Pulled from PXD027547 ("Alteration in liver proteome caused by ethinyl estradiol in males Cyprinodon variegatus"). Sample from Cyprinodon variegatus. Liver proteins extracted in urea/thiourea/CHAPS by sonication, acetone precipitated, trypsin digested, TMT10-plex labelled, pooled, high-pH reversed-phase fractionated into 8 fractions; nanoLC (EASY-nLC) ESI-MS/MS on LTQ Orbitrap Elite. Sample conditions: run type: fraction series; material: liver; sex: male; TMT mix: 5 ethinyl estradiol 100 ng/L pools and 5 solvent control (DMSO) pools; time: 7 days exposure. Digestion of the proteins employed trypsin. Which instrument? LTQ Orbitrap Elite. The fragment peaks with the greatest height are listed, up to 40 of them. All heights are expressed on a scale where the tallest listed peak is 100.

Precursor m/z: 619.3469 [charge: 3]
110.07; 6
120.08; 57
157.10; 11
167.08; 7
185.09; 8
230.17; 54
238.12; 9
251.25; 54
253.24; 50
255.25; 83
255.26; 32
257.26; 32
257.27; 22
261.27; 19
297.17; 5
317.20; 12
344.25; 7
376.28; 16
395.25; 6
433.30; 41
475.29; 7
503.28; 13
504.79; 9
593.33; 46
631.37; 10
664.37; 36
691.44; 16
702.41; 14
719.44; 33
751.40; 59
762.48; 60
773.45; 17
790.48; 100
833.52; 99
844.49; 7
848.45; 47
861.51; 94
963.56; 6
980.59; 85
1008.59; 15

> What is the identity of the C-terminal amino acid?
That is lysine (K).

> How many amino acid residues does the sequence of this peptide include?
The peptide has 13 residues.

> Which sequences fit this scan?
(+229.16)-RYVAAAFPSAC(+57.02)GK(+229.16)
ID confidence: 0.99

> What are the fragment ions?
120.08 -> Imm-F, 157.10 -> internal PS-CO, 167.08 -> internal PS-H2O, 185.09 -> internal PS, 230.17 -> cleaved tag, 297.17 -> y3(2+), 376.28 -> y1, 433.30 -> y2, 504.79 -> b7(2+), 593.33 -> y3, 631.37 -> b3-NH3, 664.37 -> y4, 691.44 -> a4, 702.41 -> b4-NH3, 719.44 -> b4, 751.40 -> y5, 762.48 -> a5, 773.45 -> b5-NH3, 790.48 -> b5, 833.52 -> a6, 844.49 -> b6-NH3, 848.45 -> y6, 861.51 -> b6, 980.59 -> a7, 1008.59 -> b7